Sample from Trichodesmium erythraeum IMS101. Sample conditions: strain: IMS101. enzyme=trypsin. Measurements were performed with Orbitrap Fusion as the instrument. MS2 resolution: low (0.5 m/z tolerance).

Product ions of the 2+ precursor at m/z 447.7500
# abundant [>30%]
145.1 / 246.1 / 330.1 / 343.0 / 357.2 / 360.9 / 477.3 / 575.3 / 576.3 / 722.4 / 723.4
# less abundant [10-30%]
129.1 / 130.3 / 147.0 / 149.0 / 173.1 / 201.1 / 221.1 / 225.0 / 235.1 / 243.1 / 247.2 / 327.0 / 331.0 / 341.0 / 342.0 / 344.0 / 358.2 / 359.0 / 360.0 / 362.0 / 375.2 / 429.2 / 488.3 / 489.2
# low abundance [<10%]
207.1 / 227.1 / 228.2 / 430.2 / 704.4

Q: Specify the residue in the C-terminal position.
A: Lysine, K.

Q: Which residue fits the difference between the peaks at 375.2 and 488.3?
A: The two peaks differ by 113.1; this matches leucine or isoleucine (L/I), residue mass 113.1.

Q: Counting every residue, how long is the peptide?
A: It contains 8 residues.

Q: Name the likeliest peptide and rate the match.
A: ATFSLEVK
Confidence in the match: near certain

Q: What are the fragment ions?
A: y5 575.3, y6 722.4, a2 145.1, y2 246.1, y5 13C 576.3, y6 13C 723.4, y3-H2O 357.2, b2 173.1, y4 488.3, y1 147.0, y1-H2O 129.1, y3 375.2, y2-H2O 228.2, y6-H2O 704.4